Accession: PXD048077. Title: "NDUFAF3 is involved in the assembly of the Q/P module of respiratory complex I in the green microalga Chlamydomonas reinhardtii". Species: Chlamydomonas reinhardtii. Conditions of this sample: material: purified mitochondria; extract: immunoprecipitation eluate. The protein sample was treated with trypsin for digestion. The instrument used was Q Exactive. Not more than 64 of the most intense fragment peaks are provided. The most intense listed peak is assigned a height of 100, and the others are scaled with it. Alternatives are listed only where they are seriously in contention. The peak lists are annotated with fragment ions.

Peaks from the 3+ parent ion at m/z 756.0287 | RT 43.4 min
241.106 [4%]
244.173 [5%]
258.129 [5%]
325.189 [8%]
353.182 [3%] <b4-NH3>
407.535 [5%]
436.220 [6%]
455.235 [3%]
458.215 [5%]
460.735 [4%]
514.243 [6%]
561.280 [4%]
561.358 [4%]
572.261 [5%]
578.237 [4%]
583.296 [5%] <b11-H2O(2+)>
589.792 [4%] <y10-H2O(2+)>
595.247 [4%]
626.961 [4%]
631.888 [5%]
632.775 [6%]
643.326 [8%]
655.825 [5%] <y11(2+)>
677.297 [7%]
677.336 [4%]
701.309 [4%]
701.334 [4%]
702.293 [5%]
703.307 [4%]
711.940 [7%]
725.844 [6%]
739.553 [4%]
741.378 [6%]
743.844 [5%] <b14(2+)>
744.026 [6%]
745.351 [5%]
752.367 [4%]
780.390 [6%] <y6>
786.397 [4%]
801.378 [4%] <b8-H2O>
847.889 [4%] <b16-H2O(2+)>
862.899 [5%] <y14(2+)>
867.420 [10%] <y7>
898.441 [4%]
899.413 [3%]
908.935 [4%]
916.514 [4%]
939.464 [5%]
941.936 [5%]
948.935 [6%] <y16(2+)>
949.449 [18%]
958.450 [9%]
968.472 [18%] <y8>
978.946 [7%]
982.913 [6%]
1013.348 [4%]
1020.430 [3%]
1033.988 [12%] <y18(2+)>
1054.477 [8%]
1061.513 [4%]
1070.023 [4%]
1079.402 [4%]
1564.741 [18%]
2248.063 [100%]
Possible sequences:
- QAGLTAYNHNLDTSPEFYPK [90%]
PTMs: none
Chemical formula: C102H148N26O33
Precursor mass error: -2.6 ppm
Share of listed intensity explained: 19%
Cleavages seen: 7 of 19
Source protein: biotin synthase (CHLRE_06g261150v5, A0A2K3DMR7)
Organism: Chlamydomonas reinhardtii
Precursor neutral mass: 2265.064 Da